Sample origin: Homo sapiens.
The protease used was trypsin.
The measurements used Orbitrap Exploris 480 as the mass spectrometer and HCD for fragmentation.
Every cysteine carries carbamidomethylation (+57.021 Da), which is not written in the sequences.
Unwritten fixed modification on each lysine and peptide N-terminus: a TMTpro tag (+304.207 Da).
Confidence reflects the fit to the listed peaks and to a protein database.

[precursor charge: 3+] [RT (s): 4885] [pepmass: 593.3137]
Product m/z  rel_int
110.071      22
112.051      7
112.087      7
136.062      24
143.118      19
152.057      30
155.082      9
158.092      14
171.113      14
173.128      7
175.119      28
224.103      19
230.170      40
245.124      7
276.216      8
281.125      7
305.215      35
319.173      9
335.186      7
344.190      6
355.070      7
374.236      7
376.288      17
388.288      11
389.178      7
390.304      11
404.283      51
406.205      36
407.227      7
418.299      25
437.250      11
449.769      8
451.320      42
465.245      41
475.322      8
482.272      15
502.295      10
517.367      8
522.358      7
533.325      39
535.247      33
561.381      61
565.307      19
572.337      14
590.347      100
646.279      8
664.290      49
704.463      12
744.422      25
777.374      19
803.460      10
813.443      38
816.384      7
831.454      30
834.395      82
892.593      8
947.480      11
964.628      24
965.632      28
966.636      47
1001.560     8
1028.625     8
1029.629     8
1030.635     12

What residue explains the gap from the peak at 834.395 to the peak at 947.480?
With a residue mass of 113.084, leucine or isoleucine (L/I) matches the gap of 113.085.

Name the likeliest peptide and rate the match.
1. VEGPGSLGLEESGSR (very high, 99%)

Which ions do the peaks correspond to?
m/z 112.087: imm(R-NH3)
m/z 143.118: internal LG-CO
m/z 155.082: internal GP
m/z 158.092: y1-NH3
m/z 171.113: internal LG
m/z 175.119: y1
m/z 245.124: y2-NH3
m/z 305.215: intact tag
m/z 319.173: y3
m/z 376.288: a1
m/z 389.178: y4-NH3
m/z 404.283: b1
m/z 406.205: y4
m/z 533.325: b2
m/z 535.247: y5
m/z 572.337: b3-H2O
m/z 590.347: b3
m/z 646.279: y6-H2O
m/z 664.290: y6
m/z 744.422: b5
m/z 777.374: y7
m/z 803.460: a6
m/z 813.443: b6-H2O
m/z 816.384: y8-H2O
m/z 831.454: b6
m/z 834.395: y8
m/z 947.480: y9
m/z 1001.560: b8

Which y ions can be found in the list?
y1, y3, y4, y5, y6, y7, y8 and y9.

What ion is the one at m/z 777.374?
Assignment for m/z 777.374: y7, i.e. the last 7 residues (LEESGSR), charge 1+.